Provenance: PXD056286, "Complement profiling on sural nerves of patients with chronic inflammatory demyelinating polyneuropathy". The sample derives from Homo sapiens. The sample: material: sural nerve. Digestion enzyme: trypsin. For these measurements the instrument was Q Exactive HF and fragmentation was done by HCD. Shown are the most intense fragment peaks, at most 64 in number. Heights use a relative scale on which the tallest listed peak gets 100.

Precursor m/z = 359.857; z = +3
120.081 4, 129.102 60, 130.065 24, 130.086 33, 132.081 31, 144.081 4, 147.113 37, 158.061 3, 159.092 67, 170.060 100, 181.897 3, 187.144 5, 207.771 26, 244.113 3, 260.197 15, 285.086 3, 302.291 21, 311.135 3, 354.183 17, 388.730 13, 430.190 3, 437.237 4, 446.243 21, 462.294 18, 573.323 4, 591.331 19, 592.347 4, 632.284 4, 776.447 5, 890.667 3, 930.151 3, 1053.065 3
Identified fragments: y1 147.113; y2 260.197; y4 462.294; y5 591.331; y7 776.447; y7++ 388.730; y8++ 446.243; y1-H2O 129.102; y1-NH3 130.086; y5-H2O 573.323; y8-H2O++ 437.237; prec-NH3+++ 354.183; int DGKE 430.190; imm. W 159.092
Interpretation: WDGKETTIK
ID confidence: very high
Other possibilities: none close
Calculated monoisotopic mass: 1076.5502 Da | Intensity explained: 56% | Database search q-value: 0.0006 | Source protein: Myelin P2 protein (PMP2, P02689) | Position in protein: 98-106 | Species: Homo sapiens | Order not shown by the fragments: G3-K4